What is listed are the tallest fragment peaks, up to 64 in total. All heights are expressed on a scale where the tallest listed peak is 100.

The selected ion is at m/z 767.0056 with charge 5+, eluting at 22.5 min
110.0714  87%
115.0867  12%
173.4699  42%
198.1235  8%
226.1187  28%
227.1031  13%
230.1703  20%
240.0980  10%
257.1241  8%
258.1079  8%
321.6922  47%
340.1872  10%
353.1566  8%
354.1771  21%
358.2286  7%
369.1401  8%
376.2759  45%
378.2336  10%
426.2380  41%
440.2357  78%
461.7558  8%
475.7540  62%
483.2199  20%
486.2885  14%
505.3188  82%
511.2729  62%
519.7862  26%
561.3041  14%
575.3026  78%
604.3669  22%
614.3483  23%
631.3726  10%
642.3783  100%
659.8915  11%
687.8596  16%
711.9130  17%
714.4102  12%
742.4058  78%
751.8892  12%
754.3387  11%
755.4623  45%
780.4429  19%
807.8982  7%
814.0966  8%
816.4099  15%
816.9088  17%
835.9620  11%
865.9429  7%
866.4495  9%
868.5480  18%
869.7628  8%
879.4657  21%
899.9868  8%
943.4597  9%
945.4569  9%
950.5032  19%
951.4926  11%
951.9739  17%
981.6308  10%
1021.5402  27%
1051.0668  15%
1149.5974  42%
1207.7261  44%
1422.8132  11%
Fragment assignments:
m/z 376.2759: y1
m/z 505.3188: y2
m/z 642.3783: y3
m/z 321.6922: y3^2+
m/z 755.4623: y4
m/z 378.2336: y4^2+
m/z 868.5480: y5
m/z 981.6308: y6
m/z 1207.7261: y8
m/z 604.3669: y8^2+
m/z 1422.8132: y10
m/z 711.9130: y10^2+
m/z 780.4429: y11^2+
m/z 1051.0668: y16^2+
m/z 358.2286: b1
m/z 486.2885: b2
m/z 614.3483: b3
m/z 742.4058: b4
m/z 879.4657: b5
m/z 440.2357: b5^2+
m/z 950.5032: b6
m/z 475.7540: b6^2+
m/z 1021.5402: b7
m/z 511.2729: b7^2+
m/z 1149.5974: b8
m/z 575.3026: b8^2+
m/z 687.8596: b10^2+
m/z 751.8892: b11^2+
m/z 816.4099: b12^2+
m/z 865.9429: b13^2+
m/z 951.9739: b15^2+
m/z 835.9620: y12-NH3^2+
m/z 899.9868: y13-NH3^2+
m/z 807.8982: b12-NH3^2+
m/z 943.4597: b15-NH3^2+
m/z 714.4102: a4
m/z 198.1235: internal QP-CO
m/z 226.1187: internal QP
m/z 227.1031: internal PE
m/z 240.0980: internal QE-H2O
m/z 257.1241: internal QQ
m/z 258.1079: internal QE
m/z 340.1872: internal PEL
m/z 353.1566: internal QHS
m/z 354.1771: internal QPQ
m/z 483.2199: internal PQQE
m/z 110.0714: Imm-H
m/z 230.1703: whole tag
m/z 816.9088: b12^2+ isotope
m/z 866.4495: b13^2+ isotope
Top hit: (tmt)-QQQQHAAQPQQEVGDLQQHSQPELLLHEK(tmt) (99%)
Modifications: a TMT 6/10/11-plex tag on the N-terminus and a TMT 6/10/11-plex tag on K29 | Mass error: +1.3 ppm | Intensity explained: 86% | Cleavages seen: 22 of 28

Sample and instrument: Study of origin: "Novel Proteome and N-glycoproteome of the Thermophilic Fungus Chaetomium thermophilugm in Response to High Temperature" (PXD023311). Sampled organism(s): Thermochaetoides thermophila. Recorded for this sample: strain: CGMCC 3.17990; material: mycelium; medium: CCM medium; time: 3 days growth; temperature: 30, 50 and 55 °C mixed in one TMT set; fraction: 3. The proteins were cleaved with trypsin. These are HCD spectra acquired on Q Exactive Plus.